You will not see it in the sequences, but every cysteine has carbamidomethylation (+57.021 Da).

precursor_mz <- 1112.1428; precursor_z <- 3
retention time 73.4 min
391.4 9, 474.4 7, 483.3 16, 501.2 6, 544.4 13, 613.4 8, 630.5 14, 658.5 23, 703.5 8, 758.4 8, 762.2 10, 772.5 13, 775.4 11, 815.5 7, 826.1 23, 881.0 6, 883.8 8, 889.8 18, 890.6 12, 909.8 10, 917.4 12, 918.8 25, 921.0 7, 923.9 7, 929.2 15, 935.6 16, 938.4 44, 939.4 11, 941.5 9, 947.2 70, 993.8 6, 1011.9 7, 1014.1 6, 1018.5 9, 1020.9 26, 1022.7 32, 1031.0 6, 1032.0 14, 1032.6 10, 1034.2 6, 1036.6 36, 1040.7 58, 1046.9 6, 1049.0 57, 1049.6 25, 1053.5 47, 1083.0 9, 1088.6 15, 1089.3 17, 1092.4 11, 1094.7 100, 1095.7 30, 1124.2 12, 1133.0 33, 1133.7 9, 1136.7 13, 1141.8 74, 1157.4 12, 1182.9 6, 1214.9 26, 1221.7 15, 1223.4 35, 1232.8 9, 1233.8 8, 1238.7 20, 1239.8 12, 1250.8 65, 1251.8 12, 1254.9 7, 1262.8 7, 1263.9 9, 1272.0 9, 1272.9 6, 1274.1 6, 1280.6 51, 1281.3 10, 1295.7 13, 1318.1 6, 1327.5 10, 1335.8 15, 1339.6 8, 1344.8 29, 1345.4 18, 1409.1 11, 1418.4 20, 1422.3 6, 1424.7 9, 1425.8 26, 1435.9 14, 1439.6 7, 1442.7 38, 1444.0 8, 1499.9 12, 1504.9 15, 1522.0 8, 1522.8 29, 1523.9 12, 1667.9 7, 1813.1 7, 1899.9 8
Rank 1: QQNEFQDYGQGFGGQQSGQNNSYNNSSNTK[+8.0142]
Probability correct: 0.99
Mods: a heavy SILAC label on K30 | Formula: C130[13C]6H196N42[15N]2O55 | Theoretical neutral mass: 3333.4035 Da | Precursor error: +0.9 ppm | Cleavages seen: 20 of 29 | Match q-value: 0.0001 | Organism: Staphylococcus aureus | Neutral mass: 3333.407 Da
Peaks accounted for: 1141.8 = y22 2+, 947.2 = y18 2+, 1250.8 = y11, 1049.0 = y20 2+, 1280.6 = y24 2+, 1053.5 = b8, 1442.7 = b12, 1036.6 = b8-NH3, 1223.4 = y23 2+, 1022.7 = y9, 1522.8 = y14, 1344.8 = y25 2+, 1020.9 = y19 2+, 1425.8 = b12-NH3, 918.8 = y17 2+, 826.1 = y15 2+, 658.5 = y6, 1418.4 = y26 2+, 1238.7 = b10, 483.3 = b4-NH3, 935.6 = y8, 1221.7 = b10-NH3, 1335.8 = y25-H2O 2+, 1136.7 = y10, 544.4 = y5, 772.5 = y7, 1295.7 = b11, 917.4 = y8-H2O, 1239.8 = b10 M+1, 1523.9 = y14 M+1, 1157.4 = b21 2+, 1251.8 = y11 M+1, 775.4 = b6, 909.8 = y17-H2O 2+, 762.2 = y14 2+, 941.5 = b17-H2O 2+, 1424.7 = b12-H2O, 1899.9 = b17, 758.4 = b6-NH3, 1439.6 = b26 2+, 1667.9 = b15-NH3, 881.0 = y16-H2O 2+, 1034.2 = b19-H2O 2+

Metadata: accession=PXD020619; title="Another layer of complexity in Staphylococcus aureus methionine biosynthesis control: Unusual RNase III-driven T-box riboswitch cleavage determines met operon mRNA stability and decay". The material is from Staphylococcus aureus subsp. aureus str. Newman. The protease used was trypsin. Dissociation method: CID. Low-resolution MS/MS; allow 0.5 m/z on fragment masses.